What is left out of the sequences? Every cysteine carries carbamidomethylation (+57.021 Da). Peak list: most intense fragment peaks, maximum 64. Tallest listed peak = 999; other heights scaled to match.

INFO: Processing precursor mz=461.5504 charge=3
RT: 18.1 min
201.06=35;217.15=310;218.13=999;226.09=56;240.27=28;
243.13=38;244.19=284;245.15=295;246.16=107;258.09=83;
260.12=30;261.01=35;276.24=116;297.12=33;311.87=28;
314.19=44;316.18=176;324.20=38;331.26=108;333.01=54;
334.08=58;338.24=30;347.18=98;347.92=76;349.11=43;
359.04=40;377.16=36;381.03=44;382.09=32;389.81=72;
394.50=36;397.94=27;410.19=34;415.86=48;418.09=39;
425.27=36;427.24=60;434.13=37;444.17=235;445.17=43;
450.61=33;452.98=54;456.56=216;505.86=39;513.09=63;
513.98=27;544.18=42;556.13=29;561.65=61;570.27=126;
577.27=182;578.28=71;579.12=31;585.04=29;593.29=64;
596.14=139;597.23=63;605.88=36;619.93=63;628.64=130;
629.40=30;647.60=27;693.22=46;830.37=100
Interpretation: ASNHGEPIAM[Oxidation]DPK (0.99)
Mods: oxidation on M10; Theoretical neutral mass: 1381.6296 Da; Precursor error: -0.2 ppm; Bonds covered: 5 of 12; Source protein: Septum site-determining protein MinD (minD, Q01464); Residues: 213-225; Taxon: Bacillus subtilis; Neutral mass: 1381.629 Da; Order not fixed by the main ion series: A1-H4, G5-E6, A9-D11, P12-K13
Identified fragments: 244.19 = y2, 577.27 = y5, 410.19 = b4, 596.14 = b6, 693.22 = b7, 347.18 = b7++, 570.27 = b11++, 245.15 = a3, 597.23 = b6 isotope

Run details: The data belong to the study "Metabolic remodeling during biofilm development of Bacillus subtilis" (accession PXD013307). Organism of origin: Bacillus subtilis subsp. subtilis NCIB 3610 = ATCC 6051 = DSM 10. The digesting enzyme was trypsin. Fragmentation mode: HCD. Fragment masses are of low resolution, good to about 0.5 m/z.